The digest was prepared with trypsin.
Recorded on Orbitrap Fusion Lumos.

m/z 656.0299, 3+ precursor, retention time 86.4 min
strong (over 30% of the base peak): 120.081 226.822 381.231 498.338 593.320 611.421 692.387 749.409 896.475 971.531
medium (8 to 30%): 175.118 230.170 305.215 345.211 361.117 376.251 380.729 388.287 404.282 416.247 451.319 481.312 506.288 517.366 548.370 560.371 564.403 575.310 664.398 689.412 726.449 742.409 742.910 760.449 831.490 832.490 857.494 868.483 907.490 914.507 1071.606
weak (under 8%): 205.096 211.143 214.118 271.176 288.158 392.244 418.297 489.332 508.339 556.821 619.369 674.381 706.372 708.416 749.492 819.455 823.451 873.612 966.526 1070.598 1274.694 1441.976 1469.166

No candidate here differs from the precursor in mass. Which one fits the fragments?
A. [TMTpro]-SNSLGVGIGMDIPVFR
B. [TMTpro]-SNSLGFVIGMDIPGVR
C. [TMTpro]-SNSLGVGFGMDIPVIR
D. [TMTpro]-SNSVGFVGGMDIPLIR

Choice D, [TMTpro]-SNSVGFVGGMDIPLIR.

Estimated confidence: 0.99
Identified fragments: 120.081 immonium F | 175.118 y1 | 205.096 GF internal | 211.143 IP internal | 214.118 VGG internal | 271.176 y2-NH3 | 305.215 whole tag | 361.117 GGMD internal | 392.244 b1 | 481.312 y4-NH3 | 498.338 y4 | 506.288 b2 | 575.310 b3-H2O | 593.320 b3 | 611.421 y5 | 674.381 b4-H2O | 692.387 b4 | 726.449 y6 | 749.409 b5 | 857.494 y7 | 868.483 a6 | 896.475 b6 | 914.507 y8 | 971.531 y9 | 1070.598 y10 | 1274.694 y12